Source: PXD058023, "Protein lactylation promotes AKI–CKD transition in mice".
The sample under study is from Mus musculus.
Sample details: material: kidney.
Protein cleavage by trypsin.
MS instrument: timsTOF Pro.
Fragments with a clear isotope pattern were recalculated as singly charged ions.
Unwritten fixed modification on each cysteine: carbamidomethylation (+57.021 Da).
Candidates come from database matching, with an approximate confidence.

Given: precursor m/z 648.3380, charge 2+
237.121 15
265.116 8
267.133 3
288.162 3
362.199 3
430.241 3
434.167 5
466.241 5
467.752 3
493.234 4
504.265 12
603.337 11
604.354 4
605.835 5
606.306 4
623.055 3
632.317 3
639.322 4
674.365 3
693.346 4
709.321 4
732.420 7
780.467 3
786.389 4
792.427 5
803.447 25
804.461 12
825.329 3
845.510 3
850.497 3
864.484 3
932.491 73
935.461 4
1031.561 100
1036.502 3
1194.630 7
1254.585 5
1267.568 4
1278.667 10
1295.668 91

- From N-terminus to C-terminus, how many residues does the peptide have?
  The peptide is 10 residues long.

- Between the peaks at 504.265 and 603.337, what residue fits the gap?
  For a gap of 99.072, the match is valine (V), with residue mass 99.068.

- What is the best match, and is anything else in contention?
  TYVEK[Lactyl]VDELK
Estimated confidence: probable
Alternative assignments: nothing close

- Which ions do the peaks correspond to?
  - 504.265: y4
- 603.337: y5
- 803.447: y6
- 932.491: y7
- 1031.561: y8
- 1194.630: y9
- 265.116: b2
- 493.234: b4
- 693.346: b5
- 792.427: b6
- 1036.502: b8
- 237.121: a2
- 1295.668: prec

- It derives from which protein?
  Acyl-CoA-binding protein (Dbi, P31786), residues 73 to 82.